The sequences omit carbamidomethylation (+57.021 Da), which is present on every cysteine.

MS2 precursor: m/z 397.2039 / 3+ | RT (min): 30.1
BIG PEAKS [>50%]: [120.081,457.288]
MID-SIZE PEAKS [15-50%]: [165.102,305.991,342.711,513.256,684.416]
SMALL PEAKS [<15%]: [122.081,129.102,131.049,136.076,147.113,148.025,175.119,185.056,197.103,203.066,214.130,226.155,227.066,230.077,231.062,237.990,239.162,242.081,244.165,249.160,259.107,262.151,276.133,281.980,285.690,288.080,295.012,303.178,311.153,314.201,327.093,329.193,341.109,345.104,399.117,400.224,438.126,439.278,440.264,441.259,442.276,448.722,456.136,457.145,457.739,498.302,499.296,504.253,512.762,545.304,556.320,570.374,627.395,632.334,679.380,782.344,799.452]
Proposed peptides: {"FQDDGGLGRPK": "near certain, 99%"}
Molecular formula: C51H80N16O17
Monoisotopic mass: 1188.5887 Da
Precursor error: +1.0 ppm
Matched intensity: 63%
Species: Homo sapiens
Measured neutral mass: 1188.590 Da
Residues whose order the peaks leave open: F1-Q2, G8-R9
Assignments: 120.08: Imm-F | 129.10: y1-H2O+ | 147.11: y1+ | 203.07: internal DD-CO | 214.13: internal GR | 226.16: y2-H2O+ | 230.08: internal DGG | 231.06: internal DD | 244.17: y2+ | 259.11: b2-NH3+ | 276.13: b2+ | 285.69: y5++ | 288.08: internal DDG | 314.20: y6++ | 342.71: y7++ | 345.10: internal DDGG | 400.22: y8++ | 439.28: y4-H2O+ | 440.26: y4-NH3+ | 457.29: y4+ | 457.74: y9++ | 512.76: y10-H2O++ | 513.26: y10-NH3++ | 570.37: y5+ | 627.40: y6+ | 684.42: y7+ | 799.45: y8+

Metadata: Sample from Homo sapiens. How were the ions fragmented? By HCD.